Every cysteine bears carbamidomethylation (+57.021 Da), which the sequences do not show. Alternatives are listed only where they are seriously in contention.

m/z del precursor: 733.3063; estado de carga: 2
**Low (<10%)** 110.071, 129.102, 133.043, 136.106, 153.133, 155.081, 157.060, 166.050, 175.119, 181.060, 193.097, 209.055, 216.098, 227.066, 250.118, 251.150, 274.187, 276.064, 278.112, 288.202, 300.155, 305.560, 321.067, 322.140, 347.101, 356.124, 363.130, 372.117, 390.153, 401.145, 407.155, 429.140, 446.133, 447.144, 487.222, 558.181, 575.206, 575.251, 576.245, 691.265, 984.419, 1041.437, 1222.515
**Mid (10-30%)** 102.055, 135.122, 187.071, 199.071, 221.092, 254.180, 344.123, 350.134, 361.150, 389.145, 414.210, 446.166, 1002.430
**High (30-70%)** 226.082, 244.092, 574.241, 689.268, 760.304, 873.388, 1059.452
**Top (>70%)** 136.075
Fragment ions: y1 +K(+6) = 153.133; y2 +T = 254.180; y3 +C = 414.210; y4 +C = 574.241; y5 +D = 689.268; y6 +A = 760.304; y7 +L = 873.388; y8 +E = 1002.430; y9 +G = 1059.452; y10 +Y = 1222.515; b2 +EN = 244.092; b3 +Y = 407.155; y1-H2O = 135.122; y1-NH3 = 136.106; y8-H2O = 984.419; y9-H2O = 1041.437; b2-H2O = 226.082; b2-NH3 = 227.066; b3-H2O = 389.145; b4-H2O = 446.166; b5-H2O = 575.206; a1 = 102.055; a2 = 216.098; int. GE = 187.071; int. YG-CO = 193.097; int. YG = 221.092; int. NY-CO = 250.118; int. DC = 276.064; int. NY = 278.112; int. GEL = 300.155; int. CC = 321.067; int. ADC = 347.101; int. YGE = 350.134; imm C(cam) = 133.043; imm Y = 136.075
Candidates:
1. ENYGELADCCTK(+6), probability 99%
Mods: a heavy SILAC label on K12; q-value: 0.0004; Protein: Albumin (Alb, P07724); Residues: 106-117; Neutral mass: 1464.598 Da

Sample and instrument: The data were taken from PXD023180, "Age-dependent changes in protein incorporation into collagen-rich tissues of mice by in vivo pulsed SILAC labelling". The sample comes from Mus musculus. Protease: trypsin. Fragmented by HCD.